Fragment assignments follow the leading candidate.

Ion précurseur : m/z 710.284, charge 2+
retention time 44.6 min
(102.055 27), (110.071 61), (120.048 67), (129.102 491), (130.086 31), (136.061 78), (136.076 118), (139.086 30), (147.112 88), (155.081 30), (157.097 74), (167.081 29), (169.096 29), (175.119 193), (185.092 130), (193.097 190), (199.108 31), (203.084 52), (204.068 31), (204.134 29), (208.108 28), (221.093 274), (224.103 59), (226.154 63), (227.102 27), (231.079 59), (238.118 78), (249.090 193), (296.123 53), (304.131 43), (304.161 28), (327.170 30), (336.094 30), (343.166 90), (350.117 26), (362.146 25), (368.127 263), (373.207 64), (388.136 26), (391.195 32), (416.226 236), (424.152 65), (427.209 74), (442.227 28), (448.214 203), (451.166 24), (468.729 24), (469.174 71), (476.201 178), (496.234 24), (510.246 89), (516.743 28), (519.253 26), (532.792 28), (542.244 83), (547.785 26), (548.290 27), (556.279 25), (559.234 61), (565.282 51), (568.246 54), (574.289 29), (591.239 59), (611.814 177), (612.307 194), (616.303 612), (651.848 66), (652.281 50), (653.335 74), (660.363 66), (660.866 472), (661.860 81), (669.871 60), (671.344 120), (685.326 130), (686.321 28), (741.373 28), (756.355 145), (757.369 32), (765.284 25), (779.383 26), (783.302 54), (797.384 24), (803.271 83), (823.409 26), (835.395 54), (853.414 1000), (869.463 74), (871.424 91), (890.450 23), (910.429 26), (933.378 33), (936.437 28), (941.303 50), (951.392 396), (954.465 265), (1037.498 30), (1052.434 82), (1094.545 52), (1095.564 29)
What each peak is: 175.119 (y1), 304.161 (y2), 391.195 (y3), 448.214 (y4), 519.253 (y5), 616.303 (y6), 783.302 (y7), 951.392 (y9), 476.201 (y9 2+), 1052.434 (y10), 221.093 (b2), 368.127 (b3), 469.174 (b4), 685.326 (y7-H3PO4), 765.284 (y7-H2O), 343.166 (y7-H3PO4 2+), 756.355 (y8-H3PO4), 853.414 (y9-H3PO4), 933.378 (y9-H2O), 427.209 (y9-H3PO4 2+), 954.465 (y10-H3PO4), 591.239 (y11-H2O 2+), 203.084 (b2-H2O), 304.131 (b3-CH4SO), 350.117 (b3-H2O), 451.166 (b4-H2O), 193.097 (a2), 169.096 (internal PA), 199.108 (internal TP), 231.079 (internal M[+15.9949]T-H2O), 249.090 (internal M[+15.9949]T), 336.094 (internal PAS[+79.9663]), 102.055 (immonium E), 136.076 (immonium Y)
Proposed sequence: GYM[+15.9949]TPAS[+79.9663]PAGSER (confident, 99%)
Modifications: oxidation on M3 and phosphorylation on S7 | Elemental formula: C55H87N16O24PS | Intensity explained: 53% | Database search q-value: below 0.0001

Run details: Organisms in this study: Macaca mulatta and Rattus norvegicus. The study develops an antibody-free, single-shot LC-MS/MS method to profile phosphorylation across the whole heat-stable tau protein, first in young versus aged rat frontal cortex and then in rhesus macaque prefrontal cortex. Macaques of different ages, young (<18 years) and aged (>18 years), including an aged animal with known low tau phosphorylation, were analysed. Each sample was run as total lysate and after TiO2 phosphopeptide enrichment, using either DTT or TCEP reduction. Sample conditions: material: dorsolateral prefrontal cortex; time: 25.3 years of age; age group: aged; extract: heat-stable fraction, TiO2 phosphopeptide enrichment. Digestion was done with trypsin. Tandem mass spectra were obtained on Q Exactive.